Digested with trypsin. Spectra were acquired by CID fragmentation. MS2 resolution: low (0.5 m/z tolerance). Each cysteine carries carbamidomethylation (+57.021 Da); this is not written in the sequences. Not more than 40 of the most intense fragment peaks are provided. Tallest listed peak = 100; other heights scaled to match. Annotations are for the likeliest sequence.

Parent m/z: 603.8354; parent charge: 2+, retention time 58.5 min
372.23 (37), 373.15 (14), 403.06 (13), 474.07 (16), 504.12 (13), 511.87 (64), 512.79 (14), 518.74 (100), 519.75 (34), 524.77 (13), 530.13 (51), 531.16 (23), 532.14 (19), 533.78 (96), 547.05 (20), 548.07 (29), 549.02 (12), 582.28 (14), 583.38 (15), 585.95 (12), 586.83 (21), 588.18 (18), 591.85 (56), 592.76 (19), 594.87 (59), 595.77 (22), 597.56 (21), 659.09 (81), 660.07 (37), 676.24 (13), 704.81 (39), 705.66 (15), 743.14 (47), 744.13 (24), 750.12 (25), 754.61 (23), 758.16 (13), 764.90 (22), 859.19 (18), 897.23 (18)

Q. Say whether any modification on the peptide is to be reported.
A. No, nothing to report.

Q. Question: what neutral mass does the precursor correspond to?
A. It is 1205.656 Da, since (m/z − 1.00728) × 2 gives that value.

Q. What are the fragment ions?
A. 474.07 [y3]; 511.87 [y8++]; 594.87 [precursor-H2O++]; 659.09 [y5]; 660.07 [y5 isotope]

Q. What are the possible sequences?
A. AIYTVGQWIR
Confidence in the match: secure
Close rivals: nothing close

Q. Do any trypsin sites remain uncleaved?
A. No, none.

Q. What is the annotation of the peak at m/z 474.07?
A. The peak at m/z 474.07 is assigned to y3, which represents the last 3 residues (WIR), charge 1+.